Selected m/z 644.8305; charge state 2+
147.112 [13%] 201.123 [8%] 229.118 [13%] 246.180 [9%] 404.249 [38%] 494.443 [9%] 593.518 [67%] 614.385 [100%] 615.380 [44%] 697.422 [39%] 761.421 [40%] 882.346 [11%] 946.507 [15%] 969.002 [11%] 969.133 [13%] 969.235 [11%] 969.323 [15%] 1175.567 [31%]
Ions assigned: y1 +K 147.112 | y2 +V 246.180 | y4 +SA 404.249 | y6 +PL 614.385 | y7 +M(+15.99) 761.421 | y9 +GQ 946.507 | y11 +DN 1175.567 | b2 +ID 229.118 | y7-CH4SO 697.422 | a2 201.123
Interpretation: IDNGQM(+15.99)PLSAVK (prob. 99%)
Mods: oxidation on M6
Formula: C54H93N15O19S
Monoisotopic mass: 1287.6493 Da
Precursor error: -2.2 ppm
Intensity explained: 63%
Backbone bonds with an ion: 8 of 11
Protein: non-specific serine/threonine protein kinase (SS50377_16013, V6LI15)
Location: 240-251
Order not fixed by the main ion series: G4-Q5, P7-L8, S9-A10

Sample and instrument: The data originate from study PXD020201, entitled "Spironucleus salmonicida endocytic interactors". Organism of origin: Spironucleus salmonicida. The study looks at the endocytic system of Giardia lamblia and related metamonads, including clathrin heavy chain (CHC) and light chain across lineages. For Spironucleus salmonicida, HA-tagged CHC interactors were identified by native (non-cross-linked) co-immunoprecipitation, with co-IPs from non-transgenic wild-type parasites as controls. Recorded for this sample: extract: native anti-HA co-immunoprecipitation eluate. The sample was digested using trypsin. The instrument was Orbitrap Fusion Lumos.